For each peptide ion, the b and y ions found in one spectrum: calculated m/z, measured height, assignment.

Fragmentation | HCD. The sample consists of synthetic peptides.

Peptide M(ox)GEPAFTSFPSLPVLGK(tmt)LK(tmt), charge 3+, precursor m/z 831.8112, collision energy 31
205.064,290 [b2]
334.107,390 [b3]
376.276,120 [y1]
431.159,20 [b4]
452.323,30 [y4²⁺]
489.360,60 [y2]
502.197,60 [b5]
508.865,30 [y5²⁺]
606.926,310 [y7²⁺]
649.265,70 [b6]
663.468,50 [y8²⁺]
706.984,40 [y9²⁺]
750.313,30 [b7]
755.510,999 [y10²⁺]
829.044,200 [y11²⁺]
872.560,250 [y12²⁺]
903.639,80 [y4]
923.084,320 [y13²⁺]
996.619,180 [y14²⁺]
1016.723,60 [y5]
1032.137,40 [y15²⁺]
1080.663,310 [y16²⁺]
1212.844,300 [y7]
1510.013,110 [y10]

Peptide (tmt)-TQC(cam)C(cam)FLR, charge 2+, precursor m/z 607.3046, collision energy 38
175.119,999 [y1]
288.203,90 [y2]
331.218,170 [b1]
435.271,80 [y3]
459.276,260 [b2]
595.302,80 [y4]
619.307,280 [b3]
755.333,110 [y5]
779.338,400 [b4]
883.391,160 [y6]
926.406,320 [b5]
1039.490,150 [b6]

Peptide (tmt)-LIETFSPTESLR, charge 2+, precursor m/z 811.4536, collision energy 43
175.119,719 [y1]
288.203,110 [y2]
343.254,999 [b1]
375.235,380 [y3]
456.338,310 [b2]
504.278,50 [y4]
585.381,320 [b3]
605.325,20 [y5]
686.429,250 [b4]
702.378,110 [y6]
789.410,80 [y7]
833.497,130 [b5]
920.529,160 [b6]
936.479,60 [y8]
1037.526,130 [y9]
1118.630,10 [b8]
1166.569,90 [y10]
1247.672,10 [b9]
1279.653,110 [y11]
1447.788,30 [b11]

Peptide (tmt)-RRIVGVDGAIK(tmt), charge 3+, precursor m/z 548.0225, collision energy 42
271.690,100 [b2²⁺]
328.232,40 [b3²⁺]
376.276,719 [y1]
377.766,40 [b4²⁺]
386.271,50 [b1]
406.277,100 [b5²⁺]
455.811,120 [b6²⁺]
489.360,270 [y2]
513.325,999 [b7²⁺]
541.835,80 [b8²⁺]
560.397,100 [y3]
577.354,90 [b9²⁺]
617.418,879 [y4]
628.898,40 [y10²⁺]
633.896,60 [b10²⁺]
732.445,170 [y5]
888.535,50 [y7]
1025.642,40 [b7]
1100.688,20 [y9]

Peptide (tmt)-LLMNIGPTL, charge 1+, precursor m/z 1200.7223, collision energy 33
330.202,50 [y3]
343.254,290 [b1]
387.224,50 [y4]
456.338,370 [b2]
500.308,10 [y5]
587.379,350 [b3]
701.422,999 [b4]
814.506,440 [b5]
871.527,330 [b6]
1069.628,50 [b8]

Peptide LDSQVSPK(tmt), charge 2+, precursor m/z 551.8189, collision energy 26
229.118,80 [b2]
316.150,30 [b3]
376.276,100 [y1]
394.247,20 [y5²⁺]
437.763,60 [y6²⁺]
444.209,150 [b4]
473.328,679 [y2]
543.277,190 [b5]
560.361,999 [y3]
630.309,80 [b6]
659.429,320 [y4]
787.488,20 [y5]
874.520,20 [y6]

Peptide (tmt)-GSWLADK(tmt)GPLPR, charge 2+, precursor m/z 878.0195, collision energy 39
175.119,100 [y1]
272.172,180 [y2]
287.192,190 [b1]
374.224,320 [b2]
385.256,10 [y3]
448.798,420 [y6²⁺]
482.309,120 [y4]
506.311,30 [y7²⁺]
539.330,160 [y5]
541.830,20 [y8²⁺]
560.303,310 [b3]
598.372,10 [y9²⁺]
608.858,60 [b7²⁺]
637.369,150 [b8²⁺]
673.387,220 [b4]
685.895,70 [b9²⁺]
691.411,30 [y10²⁺]
734.927,20 [y11²⁺]
742.437,210 [b10²⁺]
744.424,150 [b5]
790.964,40 [b11²⁺]
859.451,609 [b6]
896.588,999 [y6]
1011.615,70 [y7]
1082.652,110 [y8]
1195.736,60 [y9]
1216.709,20 [b7]
1273.730,30 [b8]
1381.815,30 [y10]
1468.847,30 [y11]
1483.867,20 [b10]
1580.920,60 [b11]